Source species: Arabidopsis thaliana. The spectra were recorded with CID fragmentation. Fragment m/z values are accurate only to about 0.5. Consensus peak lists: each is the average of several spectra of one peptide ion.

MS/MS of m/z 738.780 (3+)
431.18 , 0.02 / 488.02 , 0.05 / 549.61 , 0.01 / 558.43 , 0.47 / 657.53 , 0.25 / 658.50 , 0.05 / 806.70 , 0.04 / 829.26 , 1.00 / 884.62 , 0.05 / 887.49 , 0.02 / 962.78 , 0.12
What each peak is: 829.26 -> b12^2, 558.43 -> y4, 657.53 -> y5, 962.78 -> b15^2, 884.62 -> y7, 658.50 -> y5 iso1, 488.02 -> b6^2
Best match: (+144.10)-K(+144.10)MVDVLVEQNIVPGIK(+144.10)
Probability correct: 90%
Other contenders: none found
Formula: C92[13C]9H176N23[15N]3O26S | Monoisotopic mass: 2213.3183 Da | Explained intensity: 96% | Order not fixed by the main ion series: K1-L6, V7-Q9, N10-I11, P13-I15